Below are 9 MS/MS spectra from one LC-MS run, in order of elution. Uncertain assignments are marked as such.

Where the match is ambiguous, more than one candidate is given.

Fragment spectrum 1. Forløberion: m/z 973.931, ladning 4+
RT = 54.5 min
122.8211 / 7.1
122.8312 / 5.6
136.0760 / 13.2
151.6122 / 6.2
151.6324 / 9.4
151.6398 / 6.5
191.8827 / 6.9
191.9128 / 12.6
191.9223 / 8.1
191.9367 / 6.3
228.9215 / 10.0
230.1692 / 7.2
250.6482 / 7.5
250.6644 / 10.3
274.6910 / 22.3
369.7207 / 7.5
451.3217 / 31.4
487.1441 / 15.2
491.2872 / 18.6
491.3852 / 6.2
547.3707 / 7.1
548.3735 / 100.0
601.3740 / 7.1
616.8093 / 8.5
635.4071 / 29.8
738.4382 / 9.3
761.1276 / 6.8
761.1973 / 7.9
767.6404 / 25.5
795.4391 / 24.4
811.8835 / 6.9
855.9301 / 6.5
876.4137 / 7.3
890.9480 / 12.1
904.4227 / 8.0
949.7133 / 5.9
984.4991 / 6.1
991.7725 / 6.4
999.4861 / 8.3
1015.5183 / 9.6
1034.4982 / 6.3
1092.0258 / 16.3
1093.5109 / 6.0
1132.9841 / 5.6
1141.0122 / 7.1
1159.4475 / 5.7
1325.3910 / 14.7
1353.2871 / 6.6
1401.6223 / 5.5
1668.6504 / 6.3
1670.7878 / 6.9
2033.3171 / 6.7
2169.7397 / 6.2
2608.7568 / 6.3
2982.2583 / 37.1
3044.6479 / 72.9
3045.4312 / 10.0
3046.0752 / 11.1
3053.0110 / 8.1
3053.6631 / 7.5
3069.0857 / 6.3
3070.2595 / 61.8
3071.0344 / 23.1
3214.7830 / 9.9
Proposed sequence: (tmtpro)-RAS(ph)HPAVESSSEQGASEADIDS(ph)DSGYC(cam)SPK(tmtpro) - low; (tmtpro)-RAS(ph)HPAVESSSEQGASEADIDSDS(ph)GYC(cam)SPK(tmtpro) - very low
The site of the modification is ambiguous.
Organism: Mus musculus
Marked peaks under the best match: 136.0760 = imm(Y), 274.6910 = y2^2+, 369.7207 = b4-98^2+, 451.3217 = y1, 548.3735 = y2, 601.3740 = b3-98, 616.8093 = b8^2+, 635.4071 = y3, 738.4382 = b4-98, 795.4391 = y4, 811.8835 = b12^2+, 890.9480 = b15-98^2+, 904.4227 = b14^2+, 1015.5183 = y6, 1092.0258 = b19-98^2+, 1141.0122 = b19^2+, 1401.6223 = y10-98

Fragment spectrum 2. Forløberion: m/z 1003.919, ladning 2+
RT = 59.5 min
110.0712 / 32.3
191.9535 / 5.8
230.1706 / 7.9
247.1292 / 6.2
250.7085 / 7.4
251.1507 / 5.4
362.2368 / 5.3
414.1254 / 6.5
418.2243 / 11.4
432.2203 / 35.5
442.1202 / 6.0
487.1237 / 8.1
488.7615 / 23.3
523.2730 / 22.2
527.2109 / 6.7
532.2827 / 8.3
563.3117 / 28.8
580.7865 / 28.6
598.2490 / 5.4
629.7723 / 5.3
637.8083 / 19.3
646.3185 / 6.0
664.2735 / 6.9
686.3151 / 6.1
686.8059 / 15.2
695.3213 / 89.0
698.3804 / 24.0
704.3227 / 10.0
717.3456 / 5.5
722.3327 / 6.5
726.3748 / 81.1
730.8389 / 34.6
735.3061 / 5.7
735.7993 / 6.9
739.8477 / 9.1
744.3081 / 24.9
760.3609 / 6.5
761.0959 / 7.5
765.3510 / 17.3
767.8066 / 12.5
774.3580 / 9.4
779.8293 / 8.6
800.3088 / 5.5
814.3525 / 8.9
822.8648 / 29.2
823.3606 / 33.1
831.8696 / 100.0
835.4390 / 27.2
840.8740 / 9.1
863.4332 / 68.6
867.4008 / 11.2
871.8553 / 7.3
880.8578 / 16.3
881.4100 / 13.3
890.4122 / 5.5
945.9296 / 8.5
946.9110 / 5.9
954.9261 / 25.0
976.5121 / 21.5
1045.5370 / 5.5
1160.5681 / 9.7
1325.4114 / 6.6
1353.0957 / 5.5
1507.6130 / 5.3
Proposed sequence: (tmtpro)-GSNYHLS(ph)DNDASDVE - very high
Molecular formula: C73[13C]7H121N20[15N]2O36P
Explained intensity: 66%
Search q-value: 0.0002
Organism: Mus musculus
Residues whose order the peaks leave open: S2-N3, S7-D8, N9-D10, S12-D13, V14-E15
Marked peaks: 110.0712 = imm(H), 247.1292 = y2, 251.1507 = internal HL, 362.2368 = b1, 523.2730 = b7-98^2+, 563.3117 = b3, 580.7865 = b8-98^2+, 629.7723 = b8^2+, 637.8083 = b9-98^2+, 695.3213 = b10-98^2+, 698.3804 = a4, 726.3748 = b4, 730.8389 = b11-98^2+, 735.3061 = b10-18^2+, 735.7993 = b10-17^2+, 744.3081 = b10^2+, 774.3580 = b12-98^2+, 779.8293 = b11^2+, 831.8696 = b13-98^2+, 835.4390 = a5, 863.4332 = b5, 871.8553 = b13-18^2+, 880.8578 = b13^2+, 881.4100 = b14-98^2+, 954.9261 = p-98^2+, 976.5121 = b6, 1045.5370 = b7-98, 1160.5681 = b8-98

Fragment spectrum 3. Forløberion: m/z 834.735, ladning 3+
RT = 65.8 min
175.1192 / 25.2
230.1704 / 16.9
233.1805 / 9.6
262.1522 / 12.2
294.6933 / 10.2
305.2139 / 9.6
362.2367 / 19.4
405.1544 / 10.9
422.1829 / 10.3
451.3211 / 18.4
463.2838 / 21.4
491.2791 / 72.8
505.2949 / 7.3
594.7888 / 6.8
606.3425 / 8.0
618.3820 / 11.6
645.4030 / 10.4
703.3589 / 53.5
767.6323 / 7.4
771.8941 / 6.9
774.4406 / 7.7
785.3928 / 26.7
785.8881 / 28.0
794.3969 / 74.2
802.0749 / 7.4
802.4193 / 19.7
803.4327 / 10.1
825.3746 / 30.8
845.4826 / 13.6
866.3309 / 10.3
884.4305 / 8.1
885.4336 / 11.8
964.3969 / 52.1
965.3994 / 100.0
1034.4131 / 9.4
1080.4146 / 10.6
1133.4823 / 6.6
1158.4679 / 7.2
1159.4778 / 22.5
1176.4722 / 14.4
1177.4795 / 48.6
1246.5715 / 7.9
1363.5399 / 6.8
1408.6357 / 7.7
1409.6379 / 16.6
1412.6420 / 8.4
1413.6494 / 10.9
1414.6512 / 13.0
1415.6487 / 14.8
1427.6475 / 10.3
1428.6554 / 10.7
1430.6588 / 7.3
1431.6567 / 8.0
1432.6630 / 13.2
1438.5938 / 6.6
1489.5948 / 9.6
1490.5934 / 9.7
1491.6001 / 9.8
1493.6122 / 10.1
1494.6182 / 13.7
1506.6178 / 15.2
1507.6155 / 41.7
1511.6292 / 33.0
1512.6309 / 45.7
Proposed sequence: (tmtpro)-EALQS(ph)EEDEEIAEGHK(tmtpro) - high
Molecular formula: C90[13C]14H167N22[15N]4O42P
Explained intensity: 8%
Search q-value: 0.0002
Organism: Mus musculus
Residues whose order the peaks leave open: E1-A2, Q4-I11
Marked peaks: 294.6933 = y2^2+, 305.2139 = whole tag, 451.3211 = y1, 505.2949 = b2, 618.3820 = b3, 645.4030 = y3, 774.4406 = y4, 802.0749 = p-98^3+, 845.4826 = y5

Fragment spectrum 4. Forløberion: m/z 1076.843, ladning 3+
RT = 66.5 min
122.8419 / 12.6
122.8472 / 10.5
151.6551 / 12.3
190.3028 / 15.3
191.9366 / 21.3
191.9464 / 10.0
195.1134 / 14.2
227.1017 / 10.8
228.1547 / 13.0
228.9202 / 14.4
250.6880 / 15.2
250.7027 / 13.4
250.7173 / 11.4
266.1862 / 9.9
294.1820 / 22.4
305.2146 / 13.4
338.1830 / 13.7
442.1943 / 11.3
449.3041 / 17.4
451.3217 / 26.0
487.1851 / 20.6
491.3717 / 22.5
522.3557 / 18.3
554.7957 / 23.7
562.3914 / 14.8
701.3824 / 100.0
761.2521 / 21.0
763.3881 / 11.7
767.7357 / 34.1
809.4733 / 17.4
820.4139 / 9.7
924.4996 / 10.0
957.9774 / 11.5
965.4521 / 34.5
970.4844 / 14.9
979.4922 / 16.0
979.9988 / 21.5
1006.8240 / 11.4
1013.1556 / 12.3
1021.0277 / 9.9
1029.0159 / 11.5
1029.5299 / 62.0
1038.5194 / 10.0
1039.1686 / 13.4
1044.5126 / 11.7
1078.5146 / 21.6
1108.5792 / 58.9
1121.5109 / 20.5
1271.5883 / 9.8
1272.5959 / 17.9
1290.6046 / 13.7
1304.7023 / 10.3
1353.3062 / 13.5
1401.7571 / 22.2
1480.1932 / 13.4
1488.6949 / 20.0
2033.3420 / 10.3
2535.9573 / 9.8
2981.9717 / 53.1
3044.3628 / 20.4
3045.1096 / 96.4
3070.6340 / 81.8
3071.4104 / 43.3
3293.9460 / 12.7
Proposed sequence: (tmtpro)-QENSSNSS(ph)PAPETNPPVPSDGTEAK(tmtpro) - low; (tmtpro)-QENSS(ph)NSSPAPETNPPVPSDGTEAK(tmtpro) - very low; (tmtpro)-QENSSNS(ph)SPAPETNPPVPSDGTEAK(tmtpro) - very low
The site of the modification is ambiguous.
Organism: Mus musculus
Marked peaks under the best match: 294.1820 = internal PPV, 305.2146 = whole tag, 442.1943 = internal PETN, 451.3217 = y1, 522.3557 = y2, 554.7957 = y8^2+, 701.3824 = y11^2+, 763.3881 = b4, 809.4733 = y5, 924.4996 = y6, 1108.5792 = y8, 1304.7023 = y10, 1401.7571 = y11

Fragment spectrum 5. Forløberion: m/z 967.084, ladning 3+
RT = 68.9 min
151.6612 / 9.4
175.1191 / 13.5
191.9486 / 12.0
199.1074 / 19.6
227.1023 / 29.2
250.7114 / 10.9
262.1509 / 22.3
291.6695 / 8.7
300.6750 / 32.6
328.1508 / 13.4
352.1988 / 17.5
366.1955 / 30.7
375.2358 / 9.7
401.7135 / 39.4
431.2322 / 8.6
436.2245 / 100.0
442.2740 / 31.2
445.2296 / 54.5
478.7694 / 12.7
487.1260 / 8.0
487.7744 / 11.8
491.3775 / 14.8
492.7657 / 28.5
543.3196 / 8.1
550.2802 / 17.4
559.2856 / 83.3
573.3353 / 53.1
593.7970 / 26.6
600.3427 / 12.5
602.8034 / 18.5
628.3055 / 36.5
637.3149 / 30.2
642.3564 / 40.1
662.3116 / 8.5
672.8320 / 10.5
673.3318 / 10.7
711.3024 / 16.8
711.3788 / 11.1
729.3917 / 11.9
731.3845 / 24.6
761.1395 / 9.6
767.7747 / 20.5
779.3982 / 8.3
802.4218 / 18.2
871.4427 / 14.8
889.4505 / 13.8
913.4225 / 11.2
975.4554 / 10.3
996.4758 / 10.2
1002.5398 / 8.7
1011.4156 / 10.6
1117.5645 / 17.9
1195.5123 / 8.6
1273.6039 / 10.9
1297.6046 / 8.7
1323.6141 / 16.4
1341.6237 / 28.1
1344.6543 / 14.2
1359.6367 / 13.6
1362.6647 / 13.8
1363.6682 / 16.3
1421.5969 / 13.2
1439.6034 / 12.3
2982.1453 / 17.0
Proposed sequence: (tmtpro)-HTGMASIDS(ph)SAPETTSDSS(ph)PTLSR - low; (tmtpro)-HTGMASIDSS(ph)APETTSDSS(ph)PTLSR - low; (tmtpro)-HTGMASIDSSAPETTS(ph)DSS(ph)PTLSR - very low
The site of the modification is ambiguous.
Organism: Mus musculus
Marked peaks under the best match: 175.1191 = y1, 199.1074 = internal PT, 227.1023 = internal PE, 262.1509 = y2, 291.6695 = b3-18^2+, 300.6750 = b3^2+, 328.1508 = internal PET, 366.1955 = b4^2+, 375.2358 = y3, 401.7135 = b5^2+, 436.2245 = b6-18^2+, 442.2740 = b1, 445.2296 = b6^2+, 492.7657 = b7-18^2+, 543.3196 = b2, 550.2802 = b8-18^2+, 559.2856 = b8^2+, 573.3353 = y5, 593.7970 = b9-98^2+, 600.3427 = b3, 637.3149 = b10-98^2+, 642.3564 = y6-98, 672.8320 = b11-98^2+, 673.3318 = b11-98^2+ isotope, 729.3917 = y7-98, 731.3845 = b4, 802.4218 = b5, 871.4427 = b6-18, 889.4505 = b6, 1002.5398 = b7, 1011.4156 = y9-18, 1117.5645 = b8, 1344.6543 = b11-98, 1359.6367 = y13-98, 1439.6034 = y13-18

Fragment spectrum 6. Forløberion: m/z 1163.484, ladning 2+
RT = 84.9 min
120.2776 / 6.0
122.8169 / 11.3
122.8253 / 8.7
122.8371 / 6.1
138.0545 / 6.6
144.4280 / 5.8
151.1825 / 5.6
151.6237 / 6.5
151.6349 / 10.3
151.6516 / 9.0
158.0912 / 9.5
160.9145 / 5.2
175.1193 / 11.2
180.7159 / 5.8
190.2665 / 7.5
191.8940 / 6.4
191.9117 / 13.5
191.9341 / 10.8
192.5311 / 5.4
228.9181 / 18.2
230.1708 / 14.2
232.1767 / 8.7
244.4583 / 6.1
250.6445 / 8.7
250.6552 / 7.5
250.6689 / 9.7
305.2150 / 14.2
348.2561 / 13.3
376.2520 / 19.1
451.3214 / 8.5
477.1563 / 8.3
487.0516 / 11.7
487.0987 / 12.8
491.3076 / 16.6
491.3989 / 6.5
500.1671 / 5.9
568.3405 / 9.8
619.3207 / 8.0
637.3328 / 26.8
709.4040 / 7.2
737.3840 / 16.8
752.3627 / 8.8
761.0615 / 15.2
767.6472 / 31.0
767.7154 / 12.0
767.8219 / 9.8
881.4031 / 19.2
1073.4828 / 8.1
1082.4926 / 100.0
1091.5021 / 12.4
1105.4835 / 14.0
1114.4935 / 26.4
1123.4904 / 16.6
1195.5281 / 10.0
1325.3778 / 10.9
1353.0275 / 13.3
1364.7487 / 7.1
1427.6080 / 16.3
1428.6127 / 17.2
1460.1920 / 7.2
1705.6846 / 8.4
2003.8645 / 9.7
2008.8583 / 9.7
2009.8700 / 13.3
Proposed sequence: (tmtpro)-AM(ox)YDYS(ph)AQDEDEVSFR - high
Molecular formula: C90[13C]7H142N21[15N]2O39PS
Explained intensity: 27%
Organism: Mus musculus
Residues whose order the peaks leave open: M2-S6, A7-D9, E12-F15
Marked peaks: 158.0912 = y1-17, 175.1193 = y1, 305.2150 = whole tag, 348.2561 = a1, 376.2520 = b1, 619.3207 = y5-18, 637.3328 = y5, 737.3840 = b4-64, 752.3627 = y6, 881.4031 = y7, 1114.4935 = p-98^2+, 1195.5281 = y10, 1427.6080 = y12-98, 1428.6127 = y12-98 isotope

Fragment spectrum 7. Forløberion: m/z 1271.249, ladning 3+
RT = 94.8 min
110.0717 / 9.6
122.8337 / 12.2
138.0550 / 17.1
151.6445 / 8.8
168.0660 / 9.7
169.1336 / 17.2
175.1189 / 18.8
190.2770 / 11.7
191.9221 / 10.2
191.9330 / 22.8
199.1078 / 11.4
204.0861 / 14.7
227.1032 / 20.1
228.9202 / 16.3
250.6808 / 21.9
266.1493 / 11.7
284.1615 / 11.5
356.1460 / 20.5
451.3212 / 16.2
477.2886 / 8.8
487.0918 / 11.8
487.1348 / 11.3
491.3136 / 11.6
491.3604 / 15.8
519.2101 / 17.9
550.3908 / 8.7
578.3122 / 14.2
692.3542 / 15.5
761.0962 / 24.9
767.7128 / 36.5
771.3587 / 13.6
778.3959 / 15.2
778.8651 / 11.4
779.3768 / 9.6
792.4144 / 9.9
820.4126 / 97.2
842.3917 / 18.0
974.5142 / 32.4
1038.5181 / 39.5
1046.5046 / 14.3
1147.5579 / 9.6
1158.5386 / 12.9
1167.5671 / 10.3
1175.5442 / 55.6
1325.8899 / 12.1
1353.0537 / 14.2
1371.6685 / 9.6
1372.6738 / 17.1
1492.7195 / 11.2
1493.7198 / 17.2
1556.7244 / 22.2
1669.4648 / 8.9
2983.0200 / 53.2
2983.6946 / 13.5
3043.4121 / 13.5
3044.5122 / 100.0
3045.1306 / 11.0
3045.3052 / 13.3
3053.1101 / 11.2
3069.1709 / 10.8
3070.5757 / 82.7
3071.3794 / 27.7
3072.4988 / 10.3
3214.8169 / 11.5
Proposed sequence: (tmtpro)-GTDNQPEEPVS(ph)LSSTLSEPEYEPVAASGPM(ox)HR - very low; (tmtpro)-GTDNQPEEPVSLS(ph)STLSEPEYEPVAASGPM(ox)HR - very low; (tmtpro)-GTDNQPEEPVSLSS(ph)TLSEPEYEPVAASGPM(ox)HR - very low; (tmtpro)-GTDNQPEEPVSLSSTLS(ph)EPEYEPVAASGPM(ox)HR - very low
The site of the modification is ambiguous.
Marked peaks under the best match: 110.0717 = imm(H), 175.1189 = y1, 356.1460 = internal PEE, 519.2101 = internal EPEY, 578.3122 = b3, 692.3542 = b4, 771.3587 = y7, 778.3959 = y8-64, 778.8651 = y14^2+, 792.4144 = a5, 820.4126 = b5, 842.3917 = y8, 974.5142 = y10-64, 1038.5181 = y10, 1046.5046 = b7, 1147.5579 = a8, 1158.5386 = b8-17, 1167.5671 = y11, 1175.5442 = b8, 1371.6685 = b10, 1492.7195 = y14-64, 1493.7198 = y14-64 isotope, 1556.7244 = y14

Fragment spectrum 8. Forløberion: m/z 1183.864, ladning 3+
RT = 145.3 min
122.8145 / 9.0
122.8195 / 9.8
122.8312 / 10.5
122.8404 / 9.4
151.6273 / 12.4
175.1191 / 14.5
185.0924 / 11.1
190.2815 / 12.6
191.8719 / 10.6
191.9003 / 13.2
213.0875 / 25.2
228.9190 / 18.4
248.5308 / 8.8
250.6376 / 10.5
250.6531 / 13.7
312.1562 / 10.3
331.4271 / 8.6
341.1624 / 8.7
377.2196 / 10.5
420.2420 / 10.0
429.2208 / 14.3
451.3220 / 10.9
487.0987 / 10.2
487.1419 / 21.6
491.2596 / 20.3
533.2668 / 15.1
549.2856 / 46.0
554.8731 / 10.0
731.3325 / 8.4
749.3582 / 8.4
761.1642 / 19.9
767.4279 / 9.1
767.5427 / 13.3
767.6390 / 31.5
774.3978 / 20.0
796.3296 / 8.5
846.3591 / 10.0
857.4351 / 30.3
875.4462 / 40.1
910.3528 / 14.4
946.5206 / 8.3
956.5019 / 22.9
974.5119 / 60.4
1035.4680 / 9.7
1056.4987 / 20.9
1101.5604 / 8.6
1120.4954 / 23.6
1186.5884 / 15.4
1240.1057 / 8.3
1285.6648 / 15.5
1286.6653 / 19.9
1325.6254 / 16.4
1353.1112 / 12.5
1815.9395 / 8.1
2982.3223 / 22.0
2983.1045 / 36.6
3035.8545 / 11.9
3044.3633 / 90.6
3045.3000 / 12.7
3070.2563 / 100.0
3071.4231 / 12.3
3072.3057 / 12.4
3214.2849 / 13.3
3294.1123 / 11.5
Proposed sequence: (tmtpro)-DEPQTVPDVPSFGDS(ph)PPLS(ph)PIDM(ox)DTQER - low; (tmtpro)-DEPQTVPDVPS(ph)FGDSPPLS(ph)PIDM(ox)DTQER - very low; (tmtpro)-DEPQTVPDVPS(ph)FGDS(ph)PPLSPIDM(ox)DTQER - very low
The site of the modification is ambiguous.
Organism: Mus musculus
Marked peaks under the best match: 175.1191 = y1, 312.1562 = internal VPD, 420.2420 = b1, 533.2668 = y4, 549.2856 = b2, 731.3325 = y6-64, 774.3978 = b4, 846.3591 = y7-64, 857.4351 = b5-18, 875.4462 = b5, 910.3528 = y7, 946.5206 = a6, 956.5019 = b6-18, 974.5119 = b6, 1056.4987 = y9-64, 1120.4954 = y9, 1186.5884 = b8, 1285.6648 = b9, 1286.6653 = b9 isotope

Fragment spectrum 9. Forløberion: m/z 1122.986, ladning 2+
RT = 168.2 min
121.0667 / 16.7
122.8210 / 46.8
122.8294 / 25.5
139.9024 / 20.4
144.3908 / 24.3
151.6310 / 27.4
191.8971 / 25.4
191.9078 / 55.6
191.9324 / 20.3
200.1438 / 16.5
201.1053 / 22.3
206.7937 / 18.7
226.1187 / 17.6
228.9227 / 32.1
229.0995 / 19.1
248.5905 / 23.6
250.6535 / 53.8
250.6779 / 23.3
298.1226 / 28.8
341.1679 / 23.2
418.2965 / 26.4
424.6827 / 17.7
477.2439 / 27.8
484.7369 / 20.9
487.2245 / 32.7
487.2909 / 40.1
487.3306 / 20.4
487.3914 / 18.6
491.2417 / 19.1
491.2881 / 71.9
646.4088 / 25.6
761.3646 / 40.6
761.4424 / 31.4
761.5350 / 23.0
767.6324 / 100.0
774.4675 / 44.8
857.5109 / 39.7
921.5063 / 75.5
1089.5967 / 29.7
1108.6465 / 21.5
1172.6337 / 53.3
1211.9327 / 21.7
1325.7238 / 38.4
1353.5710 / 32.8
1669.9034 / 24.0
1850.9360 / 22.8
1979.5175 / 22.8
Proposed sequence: (tmtpro)-ILDQM(ox)PAT(ph)PSS(ph)PMYVD - moderate
Marked peaks: 418.2965 = b1, 646.4088 = b3, 774.4675 = b4, 921.5063 = b5, 1089.5967 = b7, 1172.6337 = b8-98

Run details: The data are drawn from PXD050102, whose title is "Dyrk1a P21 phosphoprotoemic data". The sample originates from Mus musculus. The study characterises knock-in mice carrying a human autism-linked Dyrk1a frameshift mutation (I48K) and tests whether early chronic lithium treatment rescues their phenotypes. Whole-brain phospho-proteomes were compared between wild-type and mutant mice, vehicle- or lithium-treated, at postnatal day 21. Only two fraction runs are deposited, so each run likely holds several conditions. Experimental condition: material: whole brain; time: postnatal day 21; extract: phosphopeptide immunoaffinity enrichment. Protease for the digest: trypsin. Precursors were fragmented using HCD; instrument: Orbitrap Fusion.